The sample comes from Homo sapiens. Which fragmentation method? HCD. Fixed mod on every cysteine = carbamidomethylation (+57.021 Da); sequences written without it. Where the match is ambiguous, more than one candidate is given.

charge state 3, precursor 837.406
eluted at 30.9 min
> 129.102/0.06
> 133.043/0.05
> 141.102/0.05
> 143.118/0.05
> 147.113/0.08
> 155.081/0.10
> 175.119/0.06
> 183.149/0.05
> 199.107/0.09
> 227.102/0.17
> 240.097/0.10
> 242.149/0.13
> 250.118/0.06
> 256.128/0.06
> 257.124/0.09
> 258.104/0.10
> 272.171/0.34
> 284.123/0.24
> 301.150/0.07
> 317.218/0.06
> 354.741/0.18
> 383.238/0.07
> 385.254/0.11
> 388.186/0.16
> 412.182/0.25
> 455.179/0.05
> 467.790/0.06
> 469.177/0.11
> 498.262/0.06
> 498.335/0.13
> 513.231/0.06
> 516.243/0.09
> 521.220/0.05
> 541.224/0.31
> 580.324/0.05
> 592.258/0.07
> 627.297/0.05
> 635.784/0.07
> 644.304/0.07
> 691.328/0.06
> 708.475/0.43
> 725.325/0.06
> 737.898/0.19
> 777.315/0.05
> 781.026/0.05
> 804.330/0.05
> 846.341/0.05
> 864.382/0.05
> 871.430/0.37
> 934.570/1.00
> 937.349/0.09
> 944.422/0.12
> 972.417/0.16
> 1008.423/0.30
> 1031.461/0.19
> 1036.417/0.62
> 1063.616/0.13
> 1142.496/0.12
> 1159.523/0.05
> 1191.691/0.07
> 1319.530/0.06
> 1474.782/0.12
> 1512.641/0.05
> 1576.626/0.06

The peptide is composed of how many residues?
Number of residues: 22.

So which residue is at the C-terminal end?
Arginine, R.

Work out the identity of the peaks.
175.119 y1+, 272.171 y2+, 385.254 y3+, 498.335 y4+, 708.475 y6+, 354.741 y6++, 934.570 y8+, 467.790 y8++, 1063.616 y9+, 1474.782 y13+, 737.898 y13++, 777.315 b7+, 937.349 b8+, 469.177 b8++, 1036.417 b9+, 1319.530 b12+, 1576.626 b14+, 256.128 b3-CH4SO+, 972.417 b9-CH4SO+, 1512.641 b14-CH4SO+, 1008.423 a9+, 155.081 internal PG, 199.107 internal EP-CO, 227.102 internal EP, 284.123 internal PGE, 412.182 internal PGEQ, 541.224 internal PGEQE, 133.043 immonium C(cam)

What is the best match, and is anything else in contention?
TM[Oxidation]ADRGECVPGEQEPEPILIPR
ID confidence: 99%

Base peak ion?
m/z 934.570 = y8+; the last 8 residues (PEPILIPR), charge 1+.

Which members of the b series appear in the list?
b7, b8, b9, b12 and b14.